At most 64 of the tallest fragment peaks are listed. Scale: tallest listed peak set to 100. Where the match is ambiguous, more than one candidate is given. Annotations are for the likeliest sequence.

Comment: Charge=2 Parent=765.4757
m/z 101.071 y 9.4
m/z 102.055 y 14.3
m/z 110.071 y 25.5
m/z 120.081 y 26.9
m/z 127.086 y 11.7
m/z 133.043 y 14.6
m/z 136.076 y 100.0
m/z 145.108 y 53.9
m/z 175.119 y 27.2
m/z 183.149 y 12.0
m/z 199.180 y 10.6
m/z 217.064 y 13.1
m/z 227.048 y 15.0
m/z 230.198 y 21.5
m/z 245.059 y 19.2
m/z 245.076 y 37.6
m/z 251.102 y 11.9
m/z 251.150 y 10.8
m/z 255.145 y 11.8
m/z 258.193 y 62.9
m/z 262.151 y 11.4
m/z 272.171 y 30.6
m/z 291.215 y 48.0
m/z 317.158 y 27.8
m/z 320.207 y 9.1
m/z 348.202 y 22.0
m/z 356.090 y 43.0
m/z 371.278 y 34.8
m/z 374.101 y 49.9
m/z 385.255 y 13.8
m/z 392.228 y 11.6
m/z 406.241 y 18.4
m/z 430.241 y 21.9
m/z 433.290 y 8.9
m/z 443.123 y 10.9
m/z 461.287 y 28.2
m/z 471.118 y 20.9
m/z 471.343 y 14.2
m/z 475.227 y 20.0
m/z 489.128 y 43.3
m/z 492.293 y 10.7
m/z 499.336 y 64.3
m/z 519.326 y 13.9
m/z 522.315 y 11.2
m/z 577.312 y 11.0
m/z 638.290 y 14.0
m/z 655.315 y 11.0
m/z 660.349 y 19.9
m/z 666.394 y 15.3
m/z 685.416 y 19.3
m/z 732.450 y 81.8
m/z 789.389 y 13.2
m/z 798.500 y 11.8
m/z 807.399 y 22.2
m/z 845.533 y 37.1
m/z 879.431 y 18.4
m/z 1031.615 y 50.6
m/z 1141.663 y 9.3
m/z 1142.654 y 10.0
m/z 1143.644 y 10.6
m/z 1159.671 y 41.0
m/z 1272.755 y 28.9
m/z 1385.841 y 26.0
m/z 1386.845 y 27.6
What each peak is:
  101.071 Imm-Q
  110.071 Imm-H
  145.108 whole tag
  175.119 y1
  230.198 a1
  255.145 y2-NH3
  258.193 b1
  272.171 y2
  348.202 internal PLH
  371.278 b2
  385.255 y3
  461.287 internal LPLH
  471.343 a3
  499.336 b3
  522.315 y4
  685.416 b4
  732.450 y6
  798.500 b5
  845.533 y7
  1031.615 y8
  1142.654 y9-NH3
  1159.671 y9
  1272.755 y10
Putative peptide: [iTRAQ4plex]-LIQWLPLHLPR (99%)
Formula: C72[13C]3H120N19[15N]O14
Precursor mass error: +0.3 ppm
Share of listed intensity explained: 45%
Bond coverage: 9 of 10
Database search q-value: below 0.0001
From protein: Acyl-CoA dehydrogenase family member 10 (Acad10, Q8K370)
Species: Mus musculus

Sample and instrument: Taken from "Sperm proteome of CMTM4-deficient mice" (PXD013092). The origin of the sample is Mus musculus. The sample: material: sperm; itraq mix: Cmtm4 knockout and wild type. The protease here was trypsin. The instrument was Q Exactive.